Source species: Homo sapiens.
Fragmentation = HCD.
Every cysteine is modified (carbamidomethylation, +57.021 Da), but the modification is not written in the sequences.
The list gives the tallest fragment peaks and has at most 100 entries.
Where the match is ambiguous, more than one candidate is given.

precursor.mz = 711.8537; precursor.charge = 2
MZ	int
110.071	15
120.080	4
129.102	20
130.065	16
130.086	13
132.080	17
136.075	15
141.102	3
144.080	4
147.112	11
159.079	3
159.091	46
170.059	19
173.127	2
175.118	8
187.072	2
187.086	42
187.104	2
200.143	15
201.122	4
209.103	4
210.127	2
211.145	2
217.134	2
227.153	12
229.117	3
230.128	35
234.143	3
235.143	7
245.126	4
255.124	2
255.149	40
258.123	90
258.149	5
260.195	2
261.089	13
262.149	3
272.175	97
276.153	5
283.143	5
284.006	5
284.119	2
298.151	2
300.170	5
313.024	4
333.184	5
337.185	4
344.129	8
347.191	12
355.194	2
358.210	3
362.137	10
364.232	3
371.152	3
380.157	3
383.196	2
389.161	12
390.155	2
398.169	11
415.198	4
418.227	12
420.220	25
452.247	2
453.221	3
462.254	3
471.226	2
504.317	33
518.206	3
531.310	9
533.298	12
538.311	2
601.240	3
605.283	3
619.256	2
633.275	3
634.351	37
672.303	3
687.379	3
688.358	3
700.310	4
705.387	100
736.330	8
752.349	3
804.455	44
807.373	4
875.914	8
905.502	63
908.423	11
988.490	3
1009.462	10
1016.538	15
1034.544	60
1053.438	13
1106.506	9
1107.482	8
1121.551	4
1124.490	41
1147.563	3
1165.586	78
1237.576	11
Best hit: AWMETVATISASR - confident, 99%
Modified residues: none
Molecular formula: C61H99N17O20S
Explained intensity: 51%
Bonds covered: 11 of 12
Source protein: Acetyl-coenzyme A thioesterase (ACOT12, Q8WYK0)
Location: 207-219
Measured neutral mass: 1421.693 Da
What each peak is:
159.091	W immonium
173.127	internal TV-CO
175.118	y1
201.122	internal TV
230.128	a2
245.126	y2-NH3
258.123	b2
261.089	internal ME
262.149	y2
333.184	y3
344.129	internal MET-H2O
362.137	internal MET
371.152	b3-H2O
389.161	b3
420.220	y4
518.206	b4
533.298	y5
601.240	b5-H2O
619.256	b5
634.351	y6
687.379	y7-H2O
688.358	y7-NH3
700.310	b6-H2O
705.387	y7
804.455	y8
905.502	y9
1016.538	y10-H2O
1034.544	y10
1147.563	y11-H2O
1165.586	y11